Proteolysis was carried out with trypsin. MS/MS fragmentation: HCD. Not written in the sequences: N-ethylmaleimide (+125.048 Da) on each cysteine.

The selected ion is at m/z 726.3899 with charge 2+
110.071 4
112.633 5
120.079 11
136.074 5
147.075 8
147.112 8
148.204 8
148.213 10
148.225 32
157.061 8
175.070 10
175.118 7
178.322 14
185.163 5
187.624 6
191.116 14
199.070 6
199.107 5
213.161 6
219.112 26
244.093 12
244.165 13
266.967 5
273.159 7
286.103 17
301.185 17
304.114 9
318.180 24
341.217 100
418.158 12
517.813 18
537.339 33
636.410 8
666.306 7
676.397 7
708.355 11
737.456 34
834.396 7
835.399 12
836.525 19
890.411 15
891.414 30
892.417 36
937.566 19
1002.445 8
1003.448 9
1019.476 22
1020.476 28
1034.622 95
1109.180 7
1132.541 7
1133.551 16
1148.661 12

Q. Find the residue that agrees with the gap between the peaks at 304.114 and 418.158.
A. The distance between the peaks is 114.044, which fits the residue mass of asparagine (N), 114.043.

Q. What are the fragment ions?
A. 147.08 is a_2, 147.11 is y_1, 157.06 is b_2-18, 175.07 is b_2, 199.11 is internal PT, 244.09 is internal EN, 244.17 is y_2, 286.10 is b_3-18, 304.11 is b_3, 341.22 is y_3, 418.16 is b_4, 517.81 is y_10^2, 537.34 is y_5, 636.41 is y_6, 737.46 is y_7, 836.53 is y_8, 937.57 is y_9, 1034.62 is y_10, 1148.66 is y_11

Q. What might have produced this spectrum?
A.
#1 SSENPTVTVPVPPK, very strong